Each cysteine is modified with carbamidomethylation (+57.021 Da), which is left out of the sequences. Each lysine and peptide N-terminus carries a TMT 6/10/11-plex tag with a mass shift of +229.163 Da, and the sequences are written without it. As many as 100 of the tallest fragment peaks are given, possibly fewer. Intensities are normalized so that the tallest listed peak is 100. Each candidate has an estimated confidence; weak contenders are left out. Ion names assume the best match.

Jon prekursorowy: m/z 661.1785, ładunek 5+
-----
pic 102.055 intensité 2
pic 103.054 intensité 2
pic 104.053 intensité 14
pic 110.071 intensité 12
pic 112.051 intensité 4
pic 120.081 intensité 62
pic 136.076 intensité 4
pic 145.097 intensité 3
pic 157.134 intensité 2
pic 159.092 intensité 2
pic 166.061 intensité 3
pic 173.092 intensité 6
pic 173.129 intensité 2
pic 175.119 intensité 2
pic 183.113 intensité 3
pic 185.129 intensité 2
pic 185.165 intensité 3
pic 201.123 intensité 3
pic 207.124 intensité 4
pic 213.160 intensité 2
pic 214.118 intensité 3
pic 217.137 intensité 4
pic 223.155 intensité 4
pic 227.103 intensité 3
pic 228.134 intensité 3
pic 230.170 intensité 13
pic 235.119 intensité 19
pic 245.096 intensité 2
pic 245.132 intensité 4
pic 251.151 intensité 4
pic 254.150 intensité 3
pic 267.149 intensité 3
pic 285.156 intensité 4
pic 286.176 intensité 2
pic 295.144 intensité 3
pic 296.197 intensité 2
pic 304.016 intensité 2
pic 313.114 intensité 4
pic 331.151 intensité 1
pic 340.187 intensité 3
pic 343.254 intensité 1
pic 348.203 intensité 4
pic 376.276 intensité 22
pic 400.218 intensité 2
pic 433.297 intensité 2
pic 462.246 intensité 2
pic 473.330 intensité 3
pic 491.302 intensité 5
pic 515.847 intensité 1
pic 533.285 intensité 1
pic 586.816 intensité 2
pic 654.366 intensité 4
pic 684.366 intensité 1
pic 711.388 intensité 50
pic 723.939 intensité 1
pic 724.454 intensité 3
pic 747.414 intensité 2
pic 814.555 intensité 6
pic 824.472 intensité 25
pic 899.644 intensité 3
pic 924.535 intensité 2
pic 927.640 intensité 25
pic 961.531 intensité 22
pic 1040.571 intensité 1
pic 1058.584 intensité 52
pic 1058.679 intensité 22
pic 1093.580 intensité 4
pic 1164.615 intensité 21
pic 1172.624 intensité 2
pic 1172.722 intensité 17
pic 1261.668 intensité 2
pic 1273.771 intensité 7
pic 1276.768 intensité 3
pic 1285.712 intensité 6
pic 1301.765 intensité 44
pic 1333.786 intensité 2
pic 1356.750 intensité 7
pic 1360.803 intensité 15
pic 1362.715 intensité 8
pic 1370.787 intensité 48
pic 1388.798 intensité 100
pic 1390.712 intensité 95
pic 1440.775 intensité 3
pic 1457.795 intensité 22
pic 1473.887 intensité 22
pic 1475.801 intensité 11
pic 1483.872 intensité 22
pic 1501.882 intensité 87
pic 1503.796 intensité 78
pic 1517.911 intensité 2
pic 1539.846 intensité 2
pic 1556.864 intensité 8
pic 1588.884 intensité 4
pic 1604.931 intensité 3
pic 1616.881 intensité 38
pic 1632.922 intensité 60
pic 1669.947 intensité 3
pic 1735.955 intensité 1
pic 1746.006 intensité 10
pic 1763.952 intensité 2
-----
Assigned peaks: y1 = 376.276; y2 = 491.302; y3 = 654.366; y4 = 711.388; y5 = 824.472; y6 = 961.531; y7 = 1058.584; y8 = 1172.624; y8++ = 586.816; y9 = 1285.712; y10 = 1356.750; y11 = 1457.795; y12 = 1556.864; y13 = 1669.947; b1 = 343.254; b3 = 814.555; b4 = 927.640; b5 = 1058.679; b6 = 1172.722; b7 = 1301.765; b8 = 1388.798; b9 = 1501.882; b10 = 1632.922; b11 = 1746.006; y7-H2O = 1040.571; y11-NH3 = 1440.775; y12-NH3 = 1539.846; b8-H2O = 1370.787; b9-H2O = 1483.872; a4 = 899.644; a7 = 1273.771; a8 = 1360.803; a9 = 1473.887; a10 = 1604.931; int. TA-CO = 145.097; int. AL-CO = 157.134; int. TA = 173.092; int. SL-CO = 173.129; int. SL-H2O = 183.113; int. AL = 185.129; int. LV-CO = 185.165; int. SL = 201.123; int. PH-CO = 207.124; int. LV = 213.160; int. LM-CO = 217.137; int. HI-CO = 223.155; int. LN = 228.134; int. PH = 235.119; int. LM = 245.132; int. HI = 251.151; int. TAL = 286.176; int. PHI = 348.203; int. TALN = 400.218; int. LNPH = 462.246; immonium E = 102.055; immonium M = 104.053; immonium H = 110.071; immonium Y = 136.076; tag ion = 230.170
Top hit: INKLMNESLMLVTALNPHIGYDK (prob. 0.99)
PTMs: only the fixed ones
Theoretical neutral mass: 3300.8547 Da
Share of listed intensity explained: 68%
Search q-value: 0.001
Protein match: Fumarate hydratase, mitochondrial (FH, P07954)
Measured neutral mass: 3300.856 Da
Stretches of unproven order: N2-K3

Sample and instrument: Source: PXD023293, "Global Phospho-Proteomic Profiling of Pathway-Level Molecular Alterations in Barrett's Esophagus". The biological source of the sample is Homo sapiens. Recorded for this sample: material: esophageal biopsy; multiplexed: Barrett's esophagus, paired adjacent normal and non-Barrett's control biopsies. Proteins were subjected to digestion with trypsin. The instrument was Q Exactive HF-X. The peak lists were processed by MaxQuant, which moves fragments of known charge to their 1+ m/z.